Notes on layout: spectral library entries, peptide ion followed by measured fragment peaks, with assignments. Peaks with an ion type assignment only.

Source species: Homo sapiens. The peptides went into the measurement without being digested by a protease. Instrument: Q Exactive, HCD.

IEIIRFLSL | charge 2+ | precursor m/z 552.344
86.097 / 100 L/I immonium, 102.055 / 7 E immonium, 120.081 / 37 F immonium, 132.102 / 27 y1, 215.139 / 20 a2, 219.136 / 11 y2, 243.134 / 26 b2, 748.469 / 13 y6, 861.555 / 29 y7, 990.600 / 13 y8
P(correct): 0.95

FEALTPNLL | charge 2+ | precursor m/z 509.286
74.061 / 4 T immonium, 84.045 / 8 E-H2O immonium, 86.097 / 100 L/I immonium, 87.056 / 4 N immonium, 102.055 / 9 E immonium, 120.081 / 78 F immonium, 132.102 / 36 y1, 201.087 / 4 int(EA), 212.103 / 10 int(PN), 215.139 / 4 int(LT)
245.186 / 6 y2, 249.123 / 38 a2, 277.118 / 26 b2, 325.187 / 5 int(PNL), 348.154 / 7 b3, 439.256 / 3 y4-NH3, 456.283 / 5 y4, 544.275 / 5 b5-H2O, 562.289 / 7 b5, 773.382 / 5 b7
P(correct): 0.99

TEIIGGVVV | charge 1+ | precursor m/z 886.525
72.081 / 21 V immonium, 86.097 / 58 L/I immonium, 214.118 / 17 int(GGV), 217.155 / 18 y2, 231.097 / 56 b2, 313.187 / 40 int(GGVV), 316.187 / 13 a3, 327.203 / 44 int(IGGV), 344.181 / 100 b3, 457.266 / 21 b4
496.277 / 12 b5-H2O, 553.298 / 23 b6-H2O, 571.309 / 32 b6, 642.385 / 33 a7, 652.367 / 28 b7-H2O, 670.376 / 56 b7, 769.445 / 12 b8
P(correct): 0.98

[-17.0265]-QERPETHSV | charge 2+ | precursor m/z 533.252
74.061 / 9 T immonium, 84.045 / 6 a1, 102.055 / 14 E immonium, 110.072 / 62 H immonium, 118.087 / 8 y1, 205.118 / 28 y2, 342.174 / 8 y3, 383.203 / 44 int(ERP), 397.182 / 8 b3, 422.190 / 13 b7-H2O++
431.196 / 53 b7++, 465.706 / 16 b8-H2O++, 474.712 / 62 b8++, 524.245 / 100 precursor-H2O++, 623.277 / 20 b5, 706.316 / 9 b6-H2O, 724.324 / 38 b6, 861.385 / 22 b7
P(correct): 0.95

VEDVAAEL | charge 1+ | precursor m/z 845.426
72.082 / 74 V immonium, 86.097 / 46 L/I immonium, 102.055 / 9 E immonium, 132.102 / 14 y1, 201.123 / 13 a2, 229.118 / 33 b2, 242.150 / 16 int(VAA), 243.134 / 18 y2-H2O, 261.143 / 9 y2, 272.124 / 27 int(AAE)
286.140 / 29 int(DVA), 344.145 / 100 b3, 357.176 / 22 int(DVAA), 371.191 / 22 int(VAAE), 385.209 / 13 y4-H2O, 403.218 / 8 y4, 415.222 / 19 a4, 443.215 / 28 b4, 514.252 / 39 b5, 557.291 / 12 a6
585.286 / 37 b6, 714.326 / 18 b7
P(correct): 0.99